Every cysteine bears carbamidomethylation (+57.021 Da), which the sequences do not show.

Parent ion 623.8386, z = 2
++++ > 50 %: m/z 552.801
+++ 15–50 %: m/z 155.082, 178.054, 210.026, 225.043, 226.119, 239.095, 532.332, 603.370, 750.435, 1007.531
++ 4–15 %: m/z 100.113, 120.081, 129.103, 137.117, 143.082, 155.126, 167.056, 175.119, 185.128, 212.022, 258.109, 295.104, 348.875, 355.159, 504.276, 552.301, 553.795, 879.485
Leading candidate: AAPGAEFAPNK(+8.01)R(+10.01)
Match probability: 99%
Modified residues: a heavy SILAC label on K11 and a heavy SILAC label on R12; Calculated monoisotopic mass: 1245.6585 Da; Error: +3.3 ppm; Matched intensity: 57%; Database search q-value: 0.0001; Source protein: Non-POU domain-containing octamer-binding protein (NONO, Q15233); Measured neutral mass: 1245.663 Da
Explained peaks: 120.081 is Imm-F, 143.082 is b2, 155.082 is int(PG), 185.128 is y1, 226.119 is int(APG), 258.109 is int(GAE), 504.276 is y9++, 532.332 is y4, 552.801 is y10++, 603.370 is y5, 750.435 is y6, 879.485 is y7, 1007.531 is y9

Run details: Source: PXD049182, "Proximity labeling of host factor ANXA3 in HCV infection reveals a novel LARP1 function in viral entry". The study looks for host proteins near annexin A3 (ANXA3) in hepatitis C virus-infected hepatoma cells, using BioID2 proximity labeling with SILAC quantification. ANXA3-BioID2 or BioID2-only cells, HCV-infected or uninfected, were biotin-labeled. Sample details: organism: Homo sapiens; hepatitis C virus; strain: Huh7.5; material: cell lysate streptavidin pull-down; extract: biotinylated proteins, streptavidin enrichment, in-gel trypsin digest. The peptides result from digestion with trypsin. Instrument: Q Exactive; fragmentation: HCD.